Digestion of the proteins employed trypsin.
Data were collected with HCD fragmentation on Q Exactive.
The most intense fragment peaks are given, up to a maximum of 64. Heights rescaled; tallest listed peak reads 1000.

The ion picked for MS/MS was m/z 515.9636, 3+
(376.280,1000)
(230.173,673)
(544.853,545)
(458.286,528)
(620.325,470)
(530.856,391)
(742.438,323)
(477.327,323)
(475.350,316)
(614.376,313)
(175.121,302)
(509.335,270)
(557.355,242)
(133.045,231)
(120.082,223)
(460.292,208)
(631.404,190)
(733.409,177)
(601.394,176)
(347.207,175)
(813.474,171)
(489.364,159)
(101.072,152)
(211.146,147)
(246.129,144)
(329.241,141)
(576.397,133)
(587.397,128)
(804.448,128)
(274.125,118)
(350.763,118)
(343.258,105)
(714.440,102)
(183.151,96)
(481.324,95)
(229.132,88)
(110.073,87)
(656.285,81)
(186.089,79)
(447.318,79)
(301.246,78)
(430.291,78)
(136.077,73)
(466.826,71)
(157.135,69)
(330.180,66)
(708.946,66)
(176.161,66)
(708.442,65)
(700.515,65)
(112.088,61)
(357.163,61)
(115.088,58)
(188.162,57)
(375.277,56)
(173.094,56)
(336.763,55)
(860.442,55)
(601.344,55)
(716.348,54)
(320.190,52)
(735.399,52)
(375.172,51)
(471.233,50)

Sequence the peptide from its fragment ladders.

Precursor: m/z 515.9636; charge: 3+; neutral mass: 1544.869 Da.

The y series is read from the C-terminus and starts from water plus a proton (19.018):
y1 175.121: +156.103 = R
y3 347.207: +172.086 = a gap, perhaps A + T
y4 460.292: +113.085 = L/I
y5 620.325: +160.033 = C(+57.02)
y6 733.409: +113.084 = L/I
y7 804.448: +71.039 = A
Step from the final y ion to the whole peptide (MH+): 741.43 = a gap of unknown composition

b ladder (N-terminus first), start = proton (1.007):
b1 329.241: +328.234 = V with the terminal +229.16
b2 458.286: +129.045 = E
b3 557.355: +99.069 = V
b4 614.376: +57.021 = G
b5 742.438: +128.062 = Q
b6 813.474: +71.036 = A

What the steps support is [TMT6plex]-VEVGQALC[Carbamidomethyl]L[172.086 Da]R; they leave the rest open. L stands for leucine or isoleucine, which have the same mass.

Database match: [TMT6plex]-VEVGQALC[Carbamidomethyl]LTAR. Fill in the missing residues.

TA weighs 172.085, for the gap of 172.086.
The peptide's calculated mass is 1544.855 Da.

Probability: 99%
Assignments:
| m/z | ion |
|---|---|
| 175.121 | y1 |
| 347.207 | y3 |
| 460.292 | y4 |
| 620.325 | y5 |
| 733.409 | y6 |
| 804.448 | y7 |
| 329.241 | b1 |
| 458.286 | b2 |
| 557.355 | b3 |
| 614.376 | b4 |
| 742.438 | b5 |
| 813.474 | b6 |
| 229.132 | y2-NH3 |
| 330.180 | y3-NH3 |
| 301.246 | a1 |
| 430.291 | a2 |
| 714.440 | a5 |
| 357.163 | internal C[Carbamidomethyl]LT-H2O |
| 375.172 | internal C[Carbamidomethyl]LT |
| 101.072 | immonium Q |
| 112.088 | immonium R-NH3 |
| 133.045 | immonium C(cam) |
| 230.173 | intact tag |